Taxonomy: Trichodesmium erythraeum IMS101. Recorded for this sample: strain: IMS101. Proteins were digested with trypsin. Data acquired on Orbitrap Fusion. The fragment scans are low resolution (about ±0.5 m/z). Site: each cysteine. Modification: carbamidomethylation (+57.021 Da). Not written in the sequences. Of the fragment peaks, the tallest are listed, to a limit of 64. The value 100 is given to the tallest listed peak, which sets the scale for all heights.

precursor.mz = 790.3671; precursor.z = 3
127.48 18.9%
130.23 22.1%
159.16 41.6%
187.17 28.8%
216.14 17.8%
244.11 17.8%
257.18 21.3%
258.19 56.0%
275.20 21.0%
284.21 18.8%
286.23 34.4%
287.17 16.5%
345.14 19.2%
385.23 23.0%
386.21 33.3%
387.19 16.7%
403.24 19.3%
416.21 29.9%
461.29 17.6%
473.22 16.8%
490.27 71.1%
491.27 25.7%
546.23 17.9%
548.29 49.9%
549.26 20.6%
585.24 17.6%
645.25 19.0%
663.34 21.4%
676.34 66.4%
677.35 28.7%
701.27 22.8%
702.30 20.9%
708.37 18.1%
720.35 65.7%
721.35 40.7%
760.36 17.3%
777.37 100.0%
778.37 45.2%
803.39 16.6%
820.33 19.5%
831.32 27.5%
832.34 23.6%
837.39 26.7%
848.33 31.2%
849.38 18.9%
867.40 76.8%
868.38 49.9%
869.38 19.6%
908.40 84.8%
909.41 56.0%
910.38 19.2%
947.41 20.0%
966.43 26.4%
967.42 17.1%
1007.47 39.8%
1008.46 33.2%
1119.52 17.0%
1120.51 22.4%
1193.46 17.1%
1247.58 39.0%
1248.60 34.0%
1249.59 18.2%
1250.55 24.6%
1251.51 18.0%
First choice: VWNGEDFVATGGEVMTWSQQK [99%]
Modified residues: none
Molecular formula: C105H153N27O34S
Precursor mass error: +0.0 ppm
Share of listed intensity explained: 52%
Bond coverage: 13 of 20
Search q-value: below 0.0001
Species: Trichodesmium erythraeum
Residues the ladder does not order: V1-W2, N3-D6, A9-T10, G12-E13, Q20-K21
Fragment assignments: immonium W (159.16); y2-H2O (257.18); a2 (258.19); y2 (275.20); b2 (286.23); y3-H2O (385.23); y3-NH3 (386.21); y3 (403.24); y4-NH3 (473.22); y4 (490.27); y4 iso1 (491.27); y5 (676.34); y5 iso1 (677.35); b6 (701.27); y6-NH3 (760.36); y6 (777.37); y6 iso1 (778.37); a7 (820.33); b7-NH3 (831.32); b7 (848.33); b7 iso1 (849.38); y7 (908.40); y7 iso1 (909.41); b8 (947.41); y8 (1007.47); b10 (1119.52); y10 (1193.46); y11 (1250.55); y11 iso1 (1251.51)